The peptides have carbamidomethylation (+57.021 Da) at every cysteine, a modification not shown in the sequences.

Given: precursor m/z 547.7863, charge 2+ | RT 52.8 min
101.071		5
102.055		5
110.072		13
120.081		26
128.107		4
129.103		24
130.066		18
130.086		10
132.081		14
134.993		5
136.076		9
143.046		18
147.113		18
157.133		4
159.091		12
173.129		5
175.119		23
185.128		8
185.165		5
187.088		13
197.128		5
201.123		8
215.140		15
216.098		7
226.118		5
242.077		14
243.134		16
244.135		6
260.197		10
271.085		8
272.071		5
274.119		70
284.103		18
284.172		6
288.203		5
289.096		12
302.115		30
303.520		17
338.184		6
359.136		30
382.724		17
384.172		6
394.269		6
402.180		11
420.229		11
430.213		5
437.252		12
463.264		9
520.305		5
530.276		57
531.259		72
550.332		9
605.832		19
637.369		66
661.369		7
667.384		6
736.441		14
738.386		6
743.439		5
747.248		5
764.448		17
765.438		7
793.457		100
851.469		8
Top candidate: DWGVSIVYR
Confidence in the match: almost certain, 99%
Competing matches: none
Mods: none
Calculated mass: 1093.5556 Da
Mass error: +2.2 ppm
Share of listed intensity explained: 42%
Neutral mass: 1093.558 Da
Residues the ladder does not order: D1-W2
Peak assignments:
175.119  y1 +R
338.184  y2 +Y
437.252  y3 +V
550.332  y4 +I
637.369  y5 +S
736.441  y6 +V
793.457  y7 +G
302.115  b2 +DW
359.136  b3 +G
420.229  y3-NH3
284.103  b2-H2O
274.119  a2
173.129  int(SI-CO)
201.123  int(SI)
430.213  int(WGVS)
136.076  imm(Y)
159.091  imm(W)

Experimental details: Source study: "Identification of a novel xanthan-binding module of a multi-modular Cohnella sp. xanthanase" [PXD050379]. organism=Cohnella sp. Recorded for this sample: strain: 56 VKM B-36720; genome: JAZDQE000000000; material: culture supernatant (secretome); extract: in-gel tryptic digest. The proteins were cleaved with trypsin. These are HCD spectra acquired on Q Exactive HF.